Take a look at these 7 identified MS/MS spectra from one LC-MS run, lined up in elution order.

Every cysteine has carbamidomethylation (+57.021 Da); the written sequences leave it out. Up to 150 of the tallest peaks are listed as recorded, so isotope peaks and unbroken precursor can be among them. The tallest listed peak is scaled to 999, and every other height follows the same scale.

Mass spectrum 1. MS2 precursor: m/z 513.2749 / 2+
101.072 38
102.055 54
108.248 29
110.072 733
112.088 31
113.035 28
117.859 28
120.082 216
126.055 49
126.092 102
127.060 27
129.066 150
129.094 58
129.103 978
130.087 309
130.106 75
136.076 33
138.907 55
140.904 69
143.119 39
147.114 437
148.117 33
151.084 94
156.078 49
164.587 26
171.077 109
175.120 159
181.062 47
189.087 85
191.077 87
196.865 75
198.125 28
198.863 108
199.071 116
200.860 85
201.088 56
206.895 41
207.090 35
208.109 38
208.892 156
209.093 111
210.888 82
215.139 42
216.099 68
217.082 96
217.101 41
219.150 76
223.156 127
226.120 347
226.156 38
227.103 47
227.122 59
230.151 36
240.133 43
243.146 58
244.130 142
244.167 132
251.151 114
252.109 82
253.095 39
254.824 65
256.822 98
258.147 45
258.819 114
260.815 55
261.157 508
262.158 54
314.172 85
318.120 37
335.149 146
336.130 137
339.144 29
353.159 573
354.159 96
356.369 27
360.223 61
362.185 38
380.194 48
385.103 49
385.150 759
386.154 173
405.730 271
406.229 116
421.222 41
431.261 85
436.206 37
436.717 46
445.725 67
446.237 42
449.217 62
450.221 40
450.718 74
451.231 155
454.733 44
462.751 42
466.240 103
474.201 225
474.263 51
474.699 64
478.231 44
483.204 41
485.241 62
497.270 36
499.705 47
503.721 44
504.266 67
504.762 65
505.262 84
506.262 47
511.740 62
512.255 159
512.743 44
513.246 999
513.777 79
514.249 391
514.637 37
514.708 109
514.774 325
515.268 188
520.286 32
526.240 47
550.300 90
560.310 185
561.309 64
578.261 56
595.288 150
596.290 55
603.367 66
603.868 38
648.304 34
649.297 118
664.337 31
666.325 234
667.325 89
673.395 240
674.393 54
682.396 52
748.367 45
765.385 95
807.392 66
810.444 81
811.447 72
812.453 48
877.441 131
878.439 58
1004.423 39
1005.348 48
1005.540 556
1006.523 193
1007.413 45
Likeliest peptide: TNHIEAVNK
How sure: firm, 99%
Molecular formula: C43H72N14O15; Mass error: +5.0 ppm; Share of listed intensity explained: 41%
Ion assignments: y1+ 147.114 | y2+ 261.157 | y3+ 360.223 | y4+ 431.261 | y5+ 560.310 | y6+ 673.395 | y7+ 810.444 | y7++ 405.730 | y8++ 462.751 | b2+ 216.099 | b3+ 353.159 | b4+ 466.240 | b5+ 595.288 | b6+ 666.325 | b7+ 765.385 | y1-H2O+ 129.103 | y1-NH3+ 130.087 | y2-H2O+ 243.146 | y2-NH3+ 244.130 | b2-NH3+ 199.071 | b3-H2O+ 335.149 | b3-NH3+ 336.130 | b4-NH3+ 449.217 | b5-NH3+ 578.261 | b6-NH3+ 649.297 | b7-NH3+ 748.367 | p-H2O++ 504.266 | int IEA 314.172 | int HIE-H2O 362.185 | int HIE 380.194 | int HIEA 451.231 | imm. E 102.055 | imm. H 110.072 | y1-H2O+ iso1 130.106 | y1+ iso1 148.117 | y2+ iso1 262.158 | b3+ iso1 354.159 | y7++ iso1 406.229 | y5+ iso1 561.309 | b5+ iso1 596.290 | b6+ iso1 667.325 | y6+ iso1 674.393 | y7+ iso1 811.447 | y7+ iso2 812.453

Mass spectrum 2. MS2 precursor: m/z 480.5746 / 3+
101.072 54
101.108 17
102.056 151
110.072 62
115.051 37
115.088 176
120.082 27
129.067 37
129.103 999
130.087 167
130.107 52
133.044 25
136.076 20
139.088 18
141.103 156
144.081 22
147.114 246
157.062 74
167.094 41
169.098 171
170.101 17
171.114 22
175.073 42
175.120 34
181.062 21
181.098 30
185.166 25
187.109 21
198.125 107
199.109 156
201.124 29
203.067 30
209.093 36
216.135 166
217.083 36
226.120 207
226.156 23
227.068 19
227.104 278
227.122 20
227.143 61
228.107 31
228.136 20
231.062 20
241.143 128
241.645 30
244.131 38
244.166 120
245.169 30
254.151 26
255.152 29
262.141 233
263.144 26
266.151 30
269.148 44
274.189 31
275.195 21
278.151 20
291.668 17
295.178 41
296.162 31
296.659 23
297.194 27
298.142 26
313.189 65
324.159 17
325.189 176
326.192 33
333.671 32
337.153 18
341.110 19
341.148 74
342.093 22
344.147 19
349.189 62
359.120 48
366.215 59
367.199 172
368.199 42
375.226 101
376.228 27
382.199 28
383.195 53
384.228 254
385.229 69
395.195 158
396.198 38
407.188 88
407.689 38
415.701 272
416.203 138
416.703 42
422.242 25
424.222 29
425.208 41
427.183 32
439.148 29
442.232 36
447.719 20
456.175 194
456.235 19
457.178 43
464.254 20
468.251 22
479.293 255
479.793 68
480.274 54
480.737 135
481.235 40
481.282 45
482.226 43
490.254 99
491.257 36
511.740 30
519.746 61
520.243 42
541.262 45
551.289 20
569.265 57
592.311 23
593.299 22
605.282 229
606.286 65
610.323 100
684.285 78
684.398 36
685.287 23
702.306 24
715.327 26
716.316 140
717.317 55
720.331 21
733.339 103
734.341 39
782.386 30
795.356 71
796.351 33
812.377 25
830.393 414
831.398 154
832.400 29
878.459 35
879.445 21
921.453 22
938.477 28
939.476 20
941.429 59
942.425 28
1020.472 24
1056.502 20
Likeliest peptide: SKPAPEPQDDIDK
How sure: firm, 99%
Molecular formula: C61H98N16O24; Mass error: +5.5 ppm; Share of listed intensity explained: 71%
Ion assignments: y1+ 147.114 | y2+ 262.141 | y3+ 375.226 | y4+ 490.254 | y5+ 605.282 | y6+ 733.339 | y7+ 830.393 | y7++ 415.701 | b2+ 216.135 | b3+ 313.189 | b4+ 384.228 | b5++ 241.143 | b6+ 610.323 | y1-H2O+ 129.103 | y1-NH3+ 130.087 | y2-H2O+ 244.131 | y6-H2O+ 715.327 | y6-NH3+ 716.316 | y7-H2O+ 812.377 | y7-NH3++ 407.188 | y8-H2O+ 941.429 | y9-H2O++ 519.746 | b2-H2O+ 198.125 | b2-NH3+ 199.109 | b3-H2O+ 295.178 | b3-NH3+ 296.162 | b4-H2O+ 366.215 | b4-NH3+ 367.199 | b5-NH3+ 464.254 | b6-H2O+ 592.311 | b6-NH3+ 593.299 | b6-H2O++ 296.659 | int PA-CO 141.103 | int PA 169.098 | int DD-CO 203.067 | int PE-H2O 209.093 | int PQ 226.120 | int KP 226.156 | int PE 227.104 | int DD 231.062 | int PAP 266.151 | int KPA 297.194 | int APE 298.142 | int PEP 324.159 | int PQD 341.148 | int DDI 344.147 | int QDD 359.120 | int PAPE 395.195 | int PQDD 456.175 | int PQDDID 684.285 | imm. Q 101.072 | imm. K 101.108 | imm. E 102.056 | y1-H2O+ iso1 130.107 | int PA iso1 170.101 | int PE iso1 228.107 | b5++ iso1 241.645 | y2+ iso1 263.144 | b4-NH3+ iso1 368.199 | y3+ iso1 376.228 | b4+ iso1 385.229 | int PAPE iso1 396.198 | y7-NH3++ iso1 407.689 | y7++ iso1 416.203 | y7++ iso2 416.703 | int PQDD iso1 457.178 | y4+ iso1 491.257 | y9-H2O++ iso1 520.243 | y5+ iso1 606.286 | int PQDDID iso1 685.287 | y6-NH3+ iso1 717.317 | y6+ iso1 734.341 | y7+ iso1 831.398 | y7+ iso2 832.400 | y8-H2O+ iso1 942.425

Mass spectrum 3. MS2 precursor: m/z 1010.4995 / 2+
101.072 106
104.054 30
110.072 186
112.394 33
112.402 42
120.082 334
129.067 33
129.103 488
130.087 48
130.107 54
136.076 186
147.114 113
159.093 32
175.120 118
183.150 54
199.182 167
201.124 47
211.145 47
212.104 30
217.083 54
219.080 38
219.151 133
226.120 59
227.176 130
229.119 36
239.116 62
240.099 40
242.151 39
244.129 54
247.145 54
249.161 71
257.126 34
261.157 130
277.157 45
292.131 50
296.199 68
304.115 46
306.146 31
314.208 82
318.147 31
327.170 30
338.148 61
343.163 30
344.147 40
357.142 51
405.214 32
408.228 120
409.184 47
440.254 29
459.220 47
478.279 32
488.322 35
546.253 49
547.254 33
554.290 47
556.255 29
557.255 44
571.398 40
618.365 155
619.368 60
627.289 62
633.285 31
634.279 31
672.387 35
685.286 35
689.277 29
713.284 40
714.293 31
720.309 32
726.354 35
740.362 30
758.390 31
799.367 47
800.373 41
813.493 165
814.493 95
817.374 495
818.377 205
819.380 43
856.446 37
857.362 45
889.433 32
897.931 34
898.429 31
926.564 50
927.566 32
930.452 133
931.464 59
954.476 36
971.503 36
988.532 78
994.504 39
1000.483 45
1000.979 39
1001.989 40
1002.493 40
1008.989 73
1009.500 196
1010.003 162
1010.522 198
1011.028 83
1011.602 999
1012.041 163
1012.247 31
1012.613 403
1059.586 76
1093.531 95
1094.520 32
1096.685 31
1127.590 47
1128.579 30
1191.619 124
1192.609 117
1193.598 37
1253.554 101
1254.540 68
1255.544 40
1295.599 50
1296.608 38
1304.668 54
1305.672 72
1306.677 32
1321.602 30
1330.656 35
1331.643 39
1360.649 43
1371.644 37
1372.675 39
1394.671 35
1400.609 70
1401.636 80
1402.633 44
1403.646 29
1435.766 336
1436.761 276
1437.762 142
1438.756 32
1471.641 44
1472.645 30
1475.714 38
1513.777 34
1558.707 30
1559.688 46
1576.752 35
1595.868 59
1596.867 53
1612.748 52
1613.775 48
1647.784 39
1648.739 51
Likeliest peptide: LLSMTNFNQDHTPIFNK
How sure: good, 90%
Molecular formula: C90H138N24O27S; Mass error: -2.0 ppm; Share of listed intensity explained: 21%
Ion assignments: y1+ 147.114 | y2+ 261.157 | y3+ 408.228 | y5+ 618.365 | y8+ 971.503 | y11+ 1360.649 | b2+ 227.176 | b3+ 314.208 | y1-H2O+ 129.103 | y1-NH3+ 130.087 | y2-NH3+ 244.129 | y8-NH3+ 954.476 | y13-NH3+ 1558.707 | b3-H2O+ 296.199 | a2+ 199.182 | p-NH3++ 1001.989 | imm. Q 101.072 | imm. M 104.054 | imm. H 110.072 | imm. F 120.082 | y1-H2O+ iso1 130.107 | y5+ iso1 619.368 | p-NH3++ iso1 1002.493

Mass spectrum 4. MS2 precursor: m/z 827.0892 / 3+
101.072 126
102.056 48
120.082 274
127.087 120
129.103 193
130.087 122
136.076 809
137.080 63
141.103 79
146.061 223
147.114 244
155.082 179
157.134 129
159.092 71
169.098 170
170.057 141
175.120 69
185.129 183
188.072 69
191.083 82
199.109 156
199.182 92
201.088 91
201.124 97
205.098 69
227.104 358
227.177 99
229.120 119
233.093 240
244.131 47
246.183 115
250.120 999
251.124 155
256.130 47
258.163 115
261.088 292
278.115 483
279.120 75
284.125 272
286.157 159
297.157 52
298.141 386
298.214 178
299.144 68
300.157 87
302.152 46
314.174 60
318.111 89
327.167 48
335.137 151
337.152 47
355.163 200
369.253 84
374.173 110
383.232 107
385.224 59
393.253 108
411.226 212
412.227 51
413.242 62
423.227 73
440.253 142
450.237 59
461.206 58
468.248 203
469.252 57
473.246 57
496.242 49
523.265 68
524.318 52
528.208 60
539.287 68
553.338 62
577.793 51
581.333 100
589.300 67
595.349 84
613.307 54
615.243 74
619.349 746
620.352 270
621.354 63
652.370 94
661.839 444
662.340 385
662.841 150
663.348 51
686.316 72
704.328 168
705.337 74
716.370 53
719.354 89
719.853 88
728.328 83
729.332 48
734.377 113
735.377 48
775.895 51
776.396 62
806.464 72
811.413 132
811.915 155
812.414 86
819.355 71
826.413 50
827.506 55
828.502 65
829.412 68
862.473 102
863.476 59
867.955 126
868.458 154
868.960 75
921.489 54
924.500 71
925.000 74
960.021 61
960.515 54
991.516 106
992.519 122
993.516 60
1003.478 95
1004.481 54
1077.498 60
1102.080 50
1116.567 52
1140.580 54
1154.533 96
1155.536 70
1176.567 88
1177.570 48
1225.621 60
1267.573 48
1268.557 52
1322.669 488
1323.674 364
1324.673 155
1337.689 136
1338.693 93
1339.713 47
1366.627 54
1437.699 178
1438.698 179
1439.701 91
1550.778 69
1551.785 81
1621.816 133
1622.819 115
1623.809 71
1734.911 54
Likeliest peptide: NYGPEALIAIDPAYEKDPEFVK
How sure: firm, 99%
Molecular formula: C115H171N25O36; Mass error: +5.6 ppm; Share of listed intensity explained: 77%
Ion assignments: y1+ 147.114 | y2+ 246.183 | y3+ 393.253 | y5+ 619.349 | y6+ 734.377 | y7+ 862.473 | y8+ 991.516 | y9++ 577.793 | y10+ 1225.621 | y10++ 613.307 | y11+ 1322.669 | y11++ 661.839 | y12+ 1437.699 | y12++ 719.354 | y13+ 1550.778 | y13++ 775.895 | y14+ 1621.816 | y14++ 811.413 | y15+ 1734.911 | y15++ 867.955 | y16++ 924.500 | y17++ 960.021 | b2+ 278.115 | b3+ 335.137 | y1-H2O+ 129.103 | y1-NH3+ 130.087 | y6-H2O+ 716.370 | y7-NH3++ 423.227 | b2-NH3+ 261.088 | b3-NH3+ 318.111 | b6-NH3+ 615.243 | b7-NH3+ 728.328 | a2+ 250.120 | int GP-CO 127.087 | int PA-CO 141.103 | int GP 155.082 | int AL-CO 157.134 | int PA 169.098 | int AL 185.129 | int PE-CO 199.109 | int LI-CO 199.182 | int EA 201.088 | int ID-CO 201.124 | int PE 227.104 | int LI 227.177 | int ID 229.120 | int KD 244.131 | int GPE 284.125 | int PEA 298.141 | int ALI 298.214 | int AID 300.157 | int EAL 314.174 | int GPEA 355.163 | int ALIA 369.253 | int PEF 374.173 | int PEAL 411.226 | int IAID 413.242 | int PAYE 461.206 | int PEFV 473.246 | int PAYEK 589.300 | int PEALIA 595.349 | int PAYEKD 704.328 | imm. E 102.056 | imm. F 120.082 | imm. Y 136.076 | imm. Y iso1 137.080 | a2+ iso1 251.124 | b2+ iso1 279.120 | int PEA iso1 299.144 | int PEAL iso1 412.227 | y5+ iso1 620.352 | y5+ iso2 621.354 | y11++ iso1 662.340 | y11++ iso2 662.841 | y11++ iso3 663.348 | int PAYEKD iso1 705.337 | y12++ iso1 719.853 | b7-NH3+ iso1 729.332 | y6+ iso1 735.377 | y13++ iso1 776.396 | y14++ iso1 811.915 | y14++ iso2 812.414 | y7+ iso1 863.476 | y15++ iso1 868.458 | y15++ iso2 868.960 | y16++ iso1 925.000 | y17++ iso1 960.515 | y8+ iso1 992.519 | y8+ iso2 993.516 | y11+ iso1 1323.674 | y11+ iso2 1324.673 | y12+ iso1 1438.698 | y12+ iso2 1439.701 | y13+ iso1 1551.785 | y14+ iso1 1622.819 | y14+ iso2 1623.809

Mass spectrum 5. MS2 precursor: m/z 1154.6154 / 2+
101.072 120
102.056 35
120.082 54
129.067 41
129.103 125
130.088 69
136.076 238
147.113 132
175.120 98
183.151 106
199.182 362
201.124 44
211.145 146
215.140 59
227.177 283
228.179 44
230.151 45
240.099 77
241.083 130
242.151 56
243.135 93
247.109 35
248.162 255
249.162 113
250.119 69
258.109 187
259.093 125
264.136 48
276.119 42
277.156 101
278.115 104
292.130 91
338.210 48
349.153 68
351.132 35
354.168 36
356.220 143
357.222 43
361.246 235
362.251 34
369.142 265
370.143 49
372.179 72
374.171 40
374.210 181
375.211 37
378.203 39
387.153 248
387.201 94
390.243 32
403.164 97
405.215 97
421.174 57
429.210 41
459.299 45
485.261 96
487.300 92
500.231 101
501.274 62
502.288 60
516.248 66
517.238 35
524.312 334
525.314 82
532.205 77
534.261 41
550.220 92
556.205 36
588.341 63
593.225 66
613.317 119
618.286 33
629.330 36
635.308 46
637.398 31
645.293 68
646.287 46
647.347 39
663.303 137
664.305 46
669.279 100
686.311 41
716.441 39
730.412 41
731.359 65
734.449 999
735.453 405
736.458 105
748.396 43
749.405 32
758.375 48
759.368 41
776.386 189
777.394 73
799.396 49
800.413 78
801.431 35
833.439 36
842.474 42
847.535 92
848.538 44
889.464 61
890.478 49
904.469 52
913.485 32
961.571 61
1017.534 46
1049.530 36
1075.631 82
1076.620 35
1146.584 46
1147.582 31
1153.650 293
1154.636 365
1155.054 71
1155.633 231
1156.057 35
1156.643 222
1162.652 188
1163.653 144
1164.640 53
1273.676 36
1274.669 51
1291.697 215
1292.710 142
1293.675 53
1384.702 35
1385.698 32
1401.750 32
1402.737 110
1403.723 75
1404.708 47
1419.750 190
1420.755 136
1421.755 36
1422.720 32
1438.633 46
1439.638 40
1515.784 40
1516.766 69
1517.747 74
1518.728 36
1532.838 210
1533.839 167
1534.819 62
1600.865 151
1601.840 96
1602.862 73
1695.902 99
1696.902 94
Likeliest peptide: LIEEQYLQESNNLPIYLTK
How sure: firm, 99%
Molecular formula: C105H166N24O34; Mass error: +7.1 ppm; Share of listed intensity explained: 67%
Ion assignments: y1+ 147.113 | y2+ 248.162 | y3+ 361.246 | y4+ 524.312 | y5+ 637.398 | y6+ 734.449 | y7+ 847.535 | y8+ 961.571 | y10+ 1162.652 | y11+ 1291.697 | y12+ 1419.750 | y13+ 1532.838 | y14+ 1695.902 | b2+ 227.177 | b3+ 356.220 | b4+ 485.261 | b5+ 613.317 | b6+ 776.386 | b7+ 889.464 | b8+ 1017.534 | b9+ 1146.584 | y1-H2O+ 129.103 | y1-NH3+ 130.088 | y2-H2O+ 230.151 | y6-H2O+ 716.441 | y11-H2O+ 1273.676 | y11-NH3+ 1274.669 | y12-H2O+ 1401.750 | y12-NH3+ 1402.737 | b3-H2O+ 338.210 | b6-H2O+ 758.375 | a2+ 199.182 | a6+ 748.396 | int LP-CO 183.151 | int LP 211.145 | int LT 215.140 | int EQ-H2O 240.099 | int EE-H2O 241.083 | int LQ 242.151 | int IE 243.135 | int YL-CO 249.162 | int EQ 258.109 | int EE 259.093 | int QY-CO 264.136 | int YL 277.156 | int QY 292.130 | int IEE-H2O 354.168 | int EEQ-H2O 369.142 | int IEE 372.179 | int PIY 374.210 | int YLT 378.203 | int EEQ 387.153 | int IYL 390.243 | int EQY-H2O 403.164 | int QYL 405.215 | int EQY 421.174 | int SNNL 429.210 | int EQYL 534.261 | int EEQY 550.220 | int PIYLT 588.341 | imm. Q 101.072 | imm. E 102.056 | imm. Y 136.076 | b2+ iso1 228.179 | b3+ iso1 357.222 | y3+ iso1 362.251 | int EEQ-H2O iso1 370.143 | int PIY iso1 375.211 | y4+ iso1 525.314 | y6+ iso1 735.453 | y6+ iso2 736.458 | a6+ iso1 749.405 | b6+ iso1 777.394 | y7+ iso1 848.538 | b9+ iso1 1147.582 | y10+ iso1 1163.653 | y11+ iso1 1292.710 | y12+ iso1 1420.755 | y12+ iso2 1421.755 | y13+ iso1 1533.839 | y14+ iso1 1696.902

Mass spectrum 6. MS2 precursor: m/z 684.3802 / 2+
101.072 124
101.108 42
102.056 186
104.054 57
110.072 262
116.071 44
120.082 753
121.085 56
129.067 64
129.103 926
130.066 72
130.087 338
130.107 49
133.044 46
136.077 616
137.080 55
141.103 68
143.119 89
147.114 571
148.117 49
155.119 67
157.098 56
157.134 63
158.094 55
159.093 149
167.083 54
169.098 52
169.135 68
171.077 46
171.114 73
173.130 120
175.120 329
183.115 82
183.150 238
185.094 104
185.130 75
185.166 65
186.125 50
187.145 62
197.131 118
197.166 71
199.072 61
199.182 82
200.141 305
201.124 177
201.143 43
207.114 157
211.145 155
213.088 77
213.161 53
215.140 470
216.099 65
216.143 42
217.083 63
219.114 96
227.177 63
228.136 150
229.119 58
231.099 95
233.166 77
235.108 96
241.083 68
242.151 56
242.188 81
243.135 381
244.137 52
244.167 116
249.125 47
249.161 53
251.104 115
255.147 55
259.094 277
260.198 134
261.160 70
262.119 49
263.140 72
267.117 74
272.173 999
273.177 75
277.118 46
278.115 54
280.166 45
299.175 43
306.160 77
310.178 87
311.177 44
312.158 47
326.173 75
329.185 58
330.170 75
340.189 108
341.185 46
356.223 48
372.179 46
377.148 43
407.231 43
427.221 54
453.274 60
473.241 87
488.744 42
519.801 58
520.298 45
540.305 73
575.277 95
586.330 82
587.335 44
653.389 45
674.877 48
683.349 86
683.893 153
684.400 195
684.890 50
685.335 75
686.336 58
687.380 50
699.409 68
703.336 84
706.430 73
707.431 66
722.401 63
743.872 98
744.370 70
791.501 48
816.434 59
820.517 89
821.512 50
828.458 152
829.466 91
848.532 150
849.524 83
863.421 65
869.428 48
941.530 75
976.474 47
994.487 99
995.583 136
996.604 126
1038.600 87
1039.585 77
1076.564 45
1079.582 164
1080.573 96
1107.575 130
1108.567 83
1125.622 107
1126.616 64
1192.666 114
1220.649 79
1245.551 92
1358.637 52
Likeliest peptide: IESPIELLYYK
How sure: firm, 99%
Molecular formula: C66H102N12O19; Mass error: +5.4 ppm; Share of listed intensity explained: 31%
Ion assignments: y1+ 147.114 | y2+ 310.178 | y3+ 473.241 | y4+ 586.330 | y5+ 699.409 | y6+ 828.458 | y7+ 941.530 | y8+ 1038.600 | y8++ 519.801 | y9+ 1125.622 | b2+ 243.135 | b3+ 330.170 | b4+ 427.221 | b5+ 540.305 | y1-H2O+ 129.103 | y1-NH3+ 130.087 | b3-H2O+ 312.158 | a2+ 215.140 | int PIE 340.189 | int IEL 356.223 | int PIEL 453.274 | imm. K 101.108 | imm. E 102.056 | imm. Y 136.077 | y1-H2O+ iso1 130.107 | imm. Y iso1 137.080 | y1+ iso1 148.117 | a2+ iso1 216.143 | b2+ iso1 244.137 | y8++ iso1 520.298 | y4+ iso1 587.335 | y6+ iso1 829.466 | y9+ iso1 1126.616

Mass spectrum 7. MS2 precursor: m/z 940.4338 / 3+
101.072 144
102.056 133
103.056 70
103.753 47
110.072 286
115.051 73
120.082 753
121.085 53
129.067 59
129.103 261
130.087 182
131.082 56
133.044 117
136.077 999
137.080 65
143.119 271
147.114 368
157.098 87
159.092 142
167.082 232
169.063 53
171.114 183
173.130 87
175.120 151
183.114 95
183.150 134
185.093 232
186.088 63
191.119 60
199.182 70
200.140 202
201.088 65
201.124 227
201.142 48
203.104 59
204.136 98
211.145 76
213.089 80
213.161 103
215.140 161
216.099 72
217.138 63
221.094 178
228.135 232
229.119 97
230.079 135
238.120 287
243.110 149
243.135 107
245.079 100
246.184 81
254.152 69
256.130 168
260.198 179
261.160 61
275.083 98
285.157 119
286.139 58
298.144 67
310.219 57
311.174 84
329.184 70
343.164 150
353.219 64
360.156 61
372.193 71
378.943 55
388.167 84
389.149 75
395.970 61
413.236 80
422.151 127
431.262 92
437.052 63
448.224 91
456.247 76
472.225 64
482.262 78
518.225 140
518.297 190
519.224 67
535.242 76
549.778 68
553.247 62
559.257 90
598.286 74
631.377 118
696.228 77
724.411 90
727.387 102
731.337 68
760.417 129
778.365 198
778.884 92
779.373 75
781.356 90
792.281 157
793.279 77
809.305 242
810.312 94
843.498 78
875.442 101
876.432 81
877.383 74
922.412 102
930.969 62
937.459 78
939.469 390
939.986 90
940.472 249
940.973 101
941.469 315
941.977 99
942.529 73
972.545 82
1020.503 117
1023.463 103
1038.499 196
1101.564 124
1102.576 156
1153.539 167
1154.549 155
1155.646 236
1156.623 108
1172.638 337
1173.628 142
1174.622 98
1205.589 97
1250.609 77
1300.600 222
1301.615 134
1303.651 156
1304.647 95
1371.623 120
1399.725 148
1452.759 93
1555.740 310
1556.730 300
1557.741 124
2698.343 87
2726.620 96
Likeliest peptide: CNFCNLLNDIPSAFDYDEISGQVK
How sure: firm, 99%
Molecular formula: C122H183N31O42S2; Mass error: +7.7 ppm; Share of listed intensity explained: 41%
Ion assignments: y1+ 147.114 | y2+ 246.184 | y4+ 431.262 | y5+ 518.297 | y6+ 631.377 | y7+ 760.417 | y8+ 875.442 | y9+ 1038.499 | y10+ 1153.539 | y11+ 1300.600 | y12+ 1371.623 | y14+ 1555.740 | y14++ 778.365 | b2+ 275.083 | b3+ 422.151 | b5+ 696.228 | b6+ 809.305 | y1-H2O+ 129.103 | y1-NH3+ 130.087 | y7-NH3++ 372.193 | y9-H2O+ 1020.503 | b6-NH3+ 792.281 | a1+ 133.044 | int PSA-H2O 238.120 | int PSA 256.130 | int GQV 285.157 | int LND 343.164 | int CNL 388.167 | int LLND 456.247 | int PSAFD 518.225 | imm. Q 101.072 | imm. E 102.056 | imm. F 120.082 | imm. Y 136.077 | imm. F iso1 121.085 | imm. Y iso1 137.080 | int PSAFD iso1 519.224 | b6-NH3+ iso1 793.279 | b6+ iso1 810.312 | y10+ iso1 1154.549 | y14+ iso1 1556.730 | y14+ iso2 1557.741

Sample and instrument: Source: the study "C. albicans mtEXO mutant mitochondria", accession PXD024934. Origin (species): Candida albicans. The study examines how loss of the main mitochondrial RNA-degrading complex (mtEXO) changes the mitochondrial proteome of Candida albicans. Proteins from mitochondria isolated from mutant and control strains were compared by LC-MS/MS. Sample conditions: material: isolated mitochondria; extract: FASP trypsin digest. The protease used was trypsin. Setup: LTQ Orbitrap Elite, HCD.